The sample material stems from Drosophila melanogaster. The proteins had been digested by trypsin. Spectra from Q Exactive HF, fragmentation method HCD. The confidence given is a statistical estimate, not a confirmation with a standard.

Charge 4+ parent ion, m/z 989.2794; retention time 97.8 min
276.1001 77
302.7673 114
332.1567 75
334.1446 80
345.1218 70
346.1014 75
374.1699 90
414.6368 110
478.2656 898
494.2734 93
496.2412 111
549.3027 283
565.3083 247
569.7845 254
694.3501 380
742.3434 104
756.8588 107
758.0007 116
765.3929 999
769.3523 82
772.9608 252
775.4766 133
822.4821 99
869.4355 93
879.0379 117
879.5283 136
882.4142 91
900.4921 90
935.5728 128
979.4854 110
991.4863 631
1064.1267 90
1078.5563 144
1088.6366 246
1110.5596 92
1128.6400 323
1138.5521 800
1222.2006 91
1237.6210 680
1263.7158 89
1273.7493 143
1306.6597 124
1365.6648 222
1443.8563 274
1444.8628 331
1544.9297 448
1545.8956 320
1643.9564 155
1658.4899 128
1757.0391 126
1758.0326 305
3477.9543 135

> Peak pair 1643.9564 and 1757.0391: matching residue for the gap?
The spacing of 113.0827 matches leucine or isoleucine (L/I), whose residue mass is 113.0841.

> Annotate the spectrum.
478.2656 (y4), 549.3027 (y5 +A), 775.4766 (y7 +LL), 1088.6366 (y10 +VVD), 1273.7493 (y11 +K[+57.0215]), 1443.8563 (y13 +GI), 1544.9297 (y14 +T), 772.9608 (y14^2+), 1643.9564 (y15 +V), 822.4821 (y15^2+), 1757.0391 (y16 +L), 879.0379 (y16^2+), 935.5728 (y17^2+ +I), 1064.1267 (y19^2+ +QE), 1128.6400 (y20^2+ +E), 494.2734 (b5), 565.3083 (b6 +A), 694.3501 (b7 +E), 765.3929 (b8 +A), 991.4863 (b10 +PE), 496.2412 (b10^2+), 1138.5521 (b11 +F), 569.7845 (b11^2+), 1237.6210 (b12 +V), 1365.6648 (b13 +Q), 756.8588 (b14^2+ +M[+15.9949]), 1110.5596 (a11), 276.1001 (internal QM[+15.9949]), 334.1446 (internal M[+15.9949]SV), 374.1699 (internal PEF), 1444.8628 (y13 M+1)

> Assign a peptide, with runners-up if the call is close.
TAAIHAEAPEFVQM[+15.9949]SVEQEILVTGIK[+57.0215]VVDLLAPYAK
Estimated probability: 90%

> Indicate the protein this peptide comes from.
ATP synthase subunit beta, mitochondrial (ATPsynbeta, Q05825), residues 140 to 175.

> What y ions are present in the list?
y4, y5, y7, y10, y11, y13, y14, y15, y16, y17, y19 and y20.

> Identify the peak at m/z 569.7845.
The ion b11^2+ accounts for m/z 569.7845: the first 11 residues (TAAIHAEAPEF), charge 2+.

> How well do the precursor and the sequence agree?
The theoretical value, m/z 989.2788, yields a relative error of +0.6 ppm.